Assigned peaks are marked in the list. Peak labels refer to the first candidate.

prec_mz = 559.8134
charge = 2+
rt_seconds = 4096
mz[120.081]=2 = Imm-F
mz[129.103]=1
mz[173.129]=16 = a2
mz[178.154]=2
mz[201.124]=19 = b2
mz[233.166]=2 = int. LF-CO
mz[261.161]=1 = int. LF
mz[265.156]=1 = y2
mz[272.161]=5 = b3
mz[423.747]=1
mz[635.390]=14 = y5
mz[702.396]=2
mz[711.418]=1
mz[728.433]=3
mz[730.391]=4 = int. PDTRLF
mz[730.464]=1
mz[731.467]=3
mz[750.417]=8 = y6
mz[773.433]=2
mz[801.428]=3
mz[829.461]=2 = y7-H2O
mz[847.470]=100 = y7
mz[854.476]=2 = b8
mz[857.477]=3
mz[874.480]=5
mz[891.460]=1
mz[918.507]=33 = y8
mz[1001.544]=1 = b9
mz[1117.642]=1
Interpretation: SLAPDTRLFV
Estimated confidence: confident
Mods: none
Formula: C51H83N13O15
Calculated mass: 1117.6132 Da
Precursor mass error: -0.8 ppm
Share of listed intensity explained: 88%
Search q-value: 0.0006
Source protein: Guanine nucleotide-binding protein G(I)/G(S)/G(T) subunit beta-1 (GNB1, P62873)
Protein positions: 191-200
Organism: Homo sapiens
Precursor neutral mass: 1117.612 Da
Order taken from the database: S1-L2, T6-L8

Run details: This one is from Homo sapiens. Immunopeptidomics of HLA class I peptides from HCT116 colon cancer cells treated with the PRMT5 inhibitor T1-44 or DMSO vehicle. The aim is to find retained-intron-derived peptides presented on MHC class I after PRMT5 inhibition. The sample: strain: HCT116; material: colon cancer cells. Digestion enzyme: none used. Source instrument: Orbitrap Fusion Lumos.